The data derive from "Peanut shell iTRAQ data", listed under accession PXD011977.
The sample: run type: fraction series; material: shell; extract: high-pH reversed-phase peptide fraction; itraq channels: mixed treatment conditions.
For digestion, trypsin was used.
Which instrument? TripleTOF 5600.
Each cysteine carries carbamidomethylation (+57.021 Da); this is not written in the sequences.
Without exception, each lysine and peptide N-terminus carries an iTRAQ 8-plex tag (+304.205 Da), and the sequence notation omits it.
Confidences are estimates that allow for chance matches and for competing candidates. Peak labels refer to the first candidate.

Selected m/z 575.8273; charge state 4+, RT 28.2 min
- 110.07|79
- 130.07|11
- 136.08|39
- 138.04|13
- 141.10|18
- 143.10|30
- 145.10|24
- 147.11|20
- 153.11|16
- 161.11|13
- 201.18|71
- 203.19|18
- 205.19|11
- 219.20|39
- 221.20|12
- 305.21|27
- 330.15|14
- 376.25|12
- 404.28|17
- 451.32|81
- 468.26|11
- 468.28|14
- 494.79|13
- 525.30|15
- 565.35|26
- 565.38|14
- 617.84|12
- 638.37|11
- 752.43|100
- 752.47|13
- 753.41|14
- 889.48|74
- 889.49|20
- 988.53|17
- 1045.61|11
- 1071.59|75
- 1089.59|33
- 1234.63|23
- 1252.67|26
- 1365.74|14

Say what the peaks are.
m/z 752.43: b4
m/z 451.32: y1
m/z 110.07: imm H
m/z 1071.59: b7-H2O
m/z 889.48: b5
m/z 136.08: imm Y
m/z 1089.59: b7
m/z 305.21: whole tag
m/z 565.35: y2
m/z 1252.67: b8
m/z 1234.63: b8-H2O
m/z 525.30: b2
m/z 468.28: b1
m/z 1365.74: b9
m/z 494.79: b6^2+
m/z 617.84: b8-H2O^2+
m/z 638.37: b3

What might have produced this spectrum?
YGLNHVTYLIEQNK, 99%